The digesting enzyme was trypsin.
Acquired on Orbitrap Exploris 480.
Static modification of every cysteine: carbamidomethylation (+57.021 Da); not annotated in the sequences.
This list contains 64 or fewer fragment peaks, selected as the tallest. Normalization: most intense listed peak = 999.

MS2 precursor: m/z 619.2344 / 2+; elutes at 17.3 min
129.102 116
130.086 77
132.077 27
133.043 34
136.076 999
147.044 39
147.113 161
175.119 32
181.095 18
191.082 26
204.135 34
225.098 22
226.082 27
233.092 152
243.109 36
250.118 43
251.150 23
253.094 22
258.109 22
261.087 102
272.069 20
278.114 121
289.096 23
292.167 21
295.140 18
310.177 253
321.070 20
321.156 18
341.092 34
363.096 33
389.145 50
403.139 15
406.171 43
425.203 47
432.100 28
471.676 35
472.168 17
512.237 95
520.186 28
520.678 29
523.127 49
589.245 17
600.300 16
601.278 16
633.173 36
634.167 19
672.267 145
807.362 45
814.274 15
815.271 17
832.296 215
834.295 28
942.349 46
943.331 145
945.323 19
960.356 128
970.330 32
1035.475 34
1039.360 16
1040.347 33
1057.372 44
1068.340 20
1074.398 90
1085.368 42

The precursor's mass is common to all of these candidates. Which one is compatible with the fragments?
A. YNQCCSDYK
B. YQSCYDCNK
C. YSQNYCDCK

A. Looking at matched b and y ions, we get 10 for A, 2 for B and 2 for C.

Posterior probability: 99%
Peak annotations:
ion	m/z
y1-H2O	129.10
y1-NH3	130.09
immonium C(cam)	133.04
immonium Y	136.08
y1	147.11
NQ internal	243.11
a2	250.12
b2-NH3	261.09
b2	278.11
QC internal	289.10
y2-H2O	292.17
y2	310.18
CC internal	321.07
CSD internal	363.10
b3-NH3	389.15
NQC internal	403.14
b3	406.17
y3	425.20
y7-H2O^2+	471.68
y7-NH3^2+	472.17
y4	512.24
CCSD internal	523.13
y5	672.27
y6-NH3	815.27
y6	832.30
y7-H2O	942.35
y7-NH3	943.33
y7	960.36
y8-NH3	1057.37
y8	1074.40